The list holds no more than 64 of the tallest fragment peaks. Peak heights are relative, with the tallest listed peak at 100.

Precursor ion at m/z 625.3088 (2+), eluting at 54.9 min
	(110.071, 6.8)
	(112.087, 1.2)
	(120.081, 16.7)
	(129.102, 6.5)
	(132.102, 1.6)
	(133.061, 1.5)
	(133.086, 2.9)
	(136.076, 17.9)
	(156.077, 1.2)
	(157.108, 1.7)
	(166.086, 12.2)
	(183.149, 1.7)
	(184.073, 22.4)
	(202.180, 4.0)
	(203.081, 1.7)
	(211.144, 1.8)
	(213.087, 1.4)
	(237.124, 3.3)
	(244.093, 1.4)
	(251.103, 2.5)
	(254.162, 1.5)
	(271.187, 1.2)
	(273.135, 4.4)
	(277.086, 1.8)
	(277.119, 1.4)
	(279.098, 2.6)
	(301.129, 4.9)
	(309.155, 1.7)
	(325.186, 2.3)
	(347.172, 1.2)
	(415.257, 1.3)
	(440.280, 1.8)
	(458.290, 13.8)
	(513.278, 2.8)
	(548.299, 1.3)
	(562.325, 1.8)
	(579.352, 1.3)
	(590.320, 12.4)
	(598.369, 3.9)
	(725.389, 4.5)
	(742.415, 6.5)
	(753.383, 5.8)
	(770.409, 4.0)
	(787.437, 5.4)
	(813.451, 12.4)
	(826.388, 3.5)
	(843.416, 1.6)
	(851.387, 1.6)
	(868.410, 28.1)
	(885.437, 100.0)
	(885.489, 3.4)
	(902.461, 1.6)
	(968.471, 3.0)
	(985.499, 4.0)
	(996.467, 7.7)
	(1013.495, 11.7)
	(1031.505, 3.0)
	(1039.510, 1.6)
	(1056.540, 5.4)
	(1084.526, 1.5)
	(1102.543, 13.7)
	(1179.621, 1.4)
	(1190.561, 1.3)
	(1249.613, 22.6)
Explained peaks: 112.087 (R-NH3 immonium), 120.081 (F immonium), 136.076 (Y immonium), 166.086 (y1), 237.124 (y2), 244.093 (internal DQ), 251.103 (internal YD-CO), 279.098 (internal YD), 347.172 (y3-H2O), 590.320 (b4-NH3), 742.415 (a5), 753.383 (b5-NH3), 770.409 (b5), 868.410 (b6-NH3), 885.437 (b6), 985.499 (a7), 996.467 (b7-NH3), 1013.495 (b7), 1056.540 (a8), 1084.526 (b8), 1249.613 (precursor)
Potential peptides:
1. RRFFYDQAF	confident
Chemical formula: C60H80N16O14
Mass error: -0.8 ppm
Bond coverage: 4 of 8
Protein: Glycine--tRNA ligase (GARS1, P41250)
Protein positions: 130-138
Protein's organism: Homo sapiens
Observed mass: 1248.603 Da
Order not fixed by the main ion series: R1-Y5

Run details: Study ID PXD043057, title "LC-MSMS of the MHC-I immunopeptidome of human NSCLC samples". The sample under study is from Homo sapiens. Conditions of this sample: material: lung tumor tissue; clinical group: non-small cell lung carcinoma; extract: MHC class I immunoprecipitation (W6/32), eluted peptides. Protease treatment was omitted before the peptides were measured. The mass spectrometer used for acquisition was orbitrap.